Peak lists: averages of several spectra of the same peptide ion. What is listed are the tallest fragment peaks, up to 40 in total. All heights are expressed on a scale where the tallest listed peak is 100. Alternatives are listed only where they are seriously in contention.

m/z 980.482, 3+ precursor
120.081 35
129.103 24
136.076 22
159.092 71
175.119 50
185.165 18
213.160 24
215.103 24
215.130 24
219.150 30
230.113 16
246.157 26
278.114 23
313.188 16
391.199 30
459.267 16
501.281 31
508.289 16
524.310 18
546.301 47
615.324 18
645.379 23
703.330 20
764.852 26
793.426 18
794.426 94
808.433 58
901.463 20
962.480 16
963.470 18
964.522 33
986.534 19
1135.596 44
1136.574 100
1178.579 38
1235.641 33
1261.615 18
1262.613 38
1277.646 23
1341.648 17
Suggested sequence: QTTIM(+15.99)AQANSTLGAGGWVGN(+0.98)GVYVSGVQR
Confidence in the match: good
Alternative assignments: none in contention
PTMs: oxidation on M5 and deamidation on N20
Elemental formula: C125H199N37O43S
Calculated mass: 2938.4243 Da
Order taken from the database: Q1-T2, T3-W17, G19-N20, G21-V22, Y23-V24, G26-Q28
Peak annotations: y1 = 175.119 | y4 = 459.267 | y5 = 546.301 | y7 = 808.433 | y9 = 964.522 | y11 = 1136.574 | y12 = 1235.641 | b2 = 230.113 | immonium Y = 136.076 | immonium W = 159.092

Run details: Species: Escherichia coli. Fragmentation type: HCD.